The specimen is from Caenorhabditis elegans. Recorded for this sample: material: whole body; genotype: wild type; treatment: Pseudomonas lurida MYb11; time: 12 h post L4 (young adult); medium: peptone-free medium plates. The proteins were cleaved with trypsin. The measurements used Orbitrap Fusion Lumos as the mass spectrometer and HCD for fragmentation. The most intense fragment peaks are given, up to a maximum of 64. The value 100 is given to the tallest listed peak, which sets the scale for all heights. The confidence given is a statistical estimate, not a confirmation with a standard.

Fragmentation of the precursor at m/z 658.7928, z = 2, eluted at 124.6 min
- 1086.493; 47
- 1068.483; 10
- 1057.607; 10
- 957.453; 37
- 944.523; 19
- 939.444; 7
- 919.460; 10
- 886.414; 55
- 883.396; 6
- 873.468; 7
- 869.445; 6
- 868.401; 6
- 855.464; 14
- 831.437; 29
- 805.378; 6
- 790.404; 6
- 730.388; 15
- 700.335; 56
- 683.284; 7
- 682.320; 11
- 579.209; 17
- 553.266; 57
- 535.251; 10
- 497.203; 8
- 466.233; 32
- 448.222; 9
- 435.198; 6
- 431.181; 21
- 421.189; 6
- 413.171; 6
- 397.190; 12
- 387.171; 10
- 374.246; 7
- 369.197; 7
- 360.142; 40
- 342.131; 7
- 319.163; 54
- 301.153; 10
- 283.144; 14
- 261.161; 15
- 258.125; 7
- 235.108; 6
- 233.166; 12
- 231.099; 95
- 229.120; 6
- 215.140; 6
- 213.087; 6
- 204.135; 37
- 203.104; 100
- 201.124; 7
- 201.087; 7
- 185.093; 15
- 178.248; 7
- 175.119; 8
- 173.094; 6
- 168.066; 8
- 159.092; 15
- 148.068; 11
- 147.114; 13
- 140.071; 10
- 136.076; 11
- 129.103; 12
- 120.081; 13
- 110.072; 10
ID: TEEAWFSFN[Deamidated]GK (0.99)
Elemental formula: C61H81N13O20; Matched intensity: 72%; Backbone bonds with an ion: 9 of 10; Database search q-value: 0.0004; Measured neutral mass: 1315.571 Da; Residues the ladder does not order: T1-E2
Fragment matches: 147.114: y1, 204.135: y2, 319.163: y3, 466.233: y4, 553.266: y5, 700.335: y6, 886.414: y7, 957.453: y8, 1086.493: y9, 231.099: b2, 360.142: b3, 431.181: b4, 129.103: y1-H2O, 301.153: y3-H2O, 448.222: y4-H2O, 535.251: y5-H2O, 682.320: y6-H2O, 868.401: y7-H2O, 435.198: y7-NH3++, 939.444: y8-H2O, 1068.483: y9-H2O, 213.087: b2-H2O, 342.131: b3-H2O, 413.171: b4-H2O, 203.104: a2, 173.094: internal EA-CO, 201.087: internal EA, 235.108: internal FS, 258.125: internal AW, 387.171: internal EAW, 421.189: internal WFS, 497.203: internal FSFN[Deamidated], 120.081: imm. F, 159.092: imm. W